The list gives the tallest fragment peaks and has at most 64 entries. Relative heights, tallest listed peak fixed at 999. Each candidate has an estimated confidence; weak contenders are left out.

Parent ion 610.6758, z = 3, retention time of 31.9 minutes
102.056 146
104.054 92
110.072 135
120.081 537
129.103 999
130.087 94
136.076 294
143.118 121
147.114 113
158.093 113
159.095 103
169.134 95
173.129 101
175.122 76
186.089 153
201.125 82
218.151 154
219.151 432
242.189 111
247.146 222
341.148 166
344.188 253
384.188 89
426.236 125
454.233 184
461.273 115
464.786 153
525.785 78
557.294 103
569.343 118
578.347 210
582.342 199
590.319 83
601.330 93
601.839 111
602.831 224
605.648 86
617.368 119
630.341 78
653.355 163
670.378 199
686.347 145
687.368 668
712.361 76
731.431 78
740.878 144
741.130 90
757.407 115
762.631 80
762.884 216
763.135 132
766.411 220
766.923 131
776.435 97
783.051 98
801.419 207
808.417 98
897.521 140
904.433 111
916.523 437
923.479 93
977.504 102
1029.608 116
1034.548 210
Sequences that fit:
#1 FVLKELEGLNPENLKS | 0.90
Mods: none
Calculated mass: 1828.9935 Da
Protein match: Peptidase M29 aminopeptidase II (DEACI_1959, A0A8S0W925)
Neutral mass: 1829.006 Da
Order not shown by the fragments: F1-V2, L3-E5, L6-G8, N13-S16
Peaks accounted for:
- Imm-E, 102.06
- Imm-F, 120.08
- a2, 219.15
- b2, 247.15
- NPE internal, 341.15
- y6²⁺, 344.19
- LNPE internal, 454.23
- y4, 461.27
- y5, 590.32
- b5, 617.37
- y6, 687.37
- y7, 801.42
- b8, 916.52
- b9, 1029.61

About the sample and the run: The biological source of the sample is Acididesulfobacillus acetoxydans. Conditions of this sample: strain: DSM 29876; material: cells; medium: anoxic basal medium with glycerol and yeast extract; time: mid-exponential phase; treatment: sulfate as electron acceptor (20 mM sulfate). Cleavage enzyme: trypsin. Spectra were acquired by HCD fragmentation; the instrument was Orbitrap Exploris 480.